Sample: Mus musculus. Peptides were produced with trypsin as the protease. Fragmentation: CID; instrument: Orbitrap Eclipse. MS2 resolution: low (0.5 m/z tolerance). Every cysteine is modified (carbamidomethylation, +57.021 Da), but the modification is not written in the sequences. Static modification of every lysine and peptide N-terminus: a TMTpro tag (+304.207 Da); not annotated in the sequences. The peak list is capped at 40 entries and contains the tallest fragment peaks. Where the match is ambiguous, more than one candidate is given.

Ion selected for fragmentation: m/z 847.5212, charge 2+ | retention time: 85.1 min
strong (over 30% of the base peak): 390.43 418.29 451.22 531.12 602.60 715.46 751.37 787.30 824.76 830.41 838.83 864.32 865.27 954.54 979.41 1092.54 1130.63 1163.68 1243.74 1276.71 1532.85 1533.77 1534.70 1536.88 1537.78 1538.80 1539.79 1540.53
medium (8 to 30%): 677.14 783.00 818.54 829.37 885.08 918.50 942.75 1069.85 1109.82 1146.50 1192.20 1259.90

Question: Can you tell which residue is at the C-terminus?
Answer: Residue: lysine (K).

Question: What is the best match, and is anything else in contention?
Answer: IIAIDINGEK, 0.99

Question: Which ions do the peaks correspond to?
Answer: 451.22 y1; 751.37 y4; 864.32 y5; 979.41 y6; 1092.54 y7; 1163.68 y8; 1276.71 y9; 418.29 b1; 531.12 b2; 602.60 b3; 715.46 b4; 830.41 b5; 1243.74 b9; 1146.50 y8-NH3; 390.43 a1; 838.83 precursor-H2O++; 865.27 y5 isotope